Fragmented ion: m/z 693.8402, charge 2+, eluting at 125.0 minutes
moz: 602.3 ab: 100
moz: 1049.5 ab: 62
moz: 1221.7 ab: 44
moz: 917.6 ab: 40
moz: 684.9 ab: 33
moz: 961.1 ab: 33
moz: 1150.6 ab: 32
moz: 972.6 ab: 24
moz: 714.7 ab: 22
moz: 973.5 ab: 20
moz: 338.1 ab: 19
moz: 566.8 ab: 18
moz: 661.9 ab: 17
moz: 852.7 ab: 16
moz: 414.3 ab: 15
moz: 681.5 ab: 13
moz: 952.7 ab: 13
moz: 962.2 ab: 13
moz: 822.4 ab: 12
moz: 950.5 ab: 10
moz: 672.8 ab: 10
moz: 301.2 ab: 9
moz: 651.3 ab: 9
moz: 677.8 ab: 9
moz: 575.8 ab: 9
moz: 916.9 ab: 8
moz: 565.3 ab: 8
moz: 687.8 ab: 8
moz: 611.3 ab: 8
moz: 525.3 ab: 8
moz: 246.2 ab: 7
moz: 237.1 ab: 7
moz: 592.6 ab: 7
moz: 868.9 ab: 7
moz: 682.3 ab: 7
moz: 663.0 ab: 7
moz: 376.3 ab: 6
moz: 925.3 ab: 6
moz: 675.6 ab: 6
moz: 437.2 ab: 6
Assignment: (+229.16)-NFTTEQVTAM(+15.99) (high, 99%)
Mods: a TMT 6/10/11-plex tag on the N-terminus and oxidation on M10 | Precursor error: -3.0 ppm | Matched intensity: 33% | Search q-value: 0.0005 | From protein: Heat shock 70 kDa protein 4 (Hspa4, O88600) | Residues: 111-120 | Measured neutral mass: 1385.666 Da | Cleavage: one end was not made by the enzyme
Fragment ions: 237.1 [y(2)]; 338.1 [y(3)]; 437.2 [y(4)]; 565.3 [y(5)]; 684.9 [precursor-H2O++]; 822.4 [b(5)]; 950.5 [b(6)]; 1049.5 [b(7)]; 1150.6 [b(8)]; 1221.7 [b(9)]

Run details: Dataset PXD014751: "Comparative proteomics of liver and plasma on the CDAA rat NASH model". Sampled organism(s): Rattus norvegicus. Sample details: strain: Han Wistar (RjHan:WI); time: 12 weeks on diet; diet: CDAA and CSAA animals mixed in one TMT plex. Proteolytic enzyme: trypsin. Recorded with CID fragmentation (instrument: Orbitrap Fusion Lumos). The fragment scans are low resolution (about ±0.5 m/z).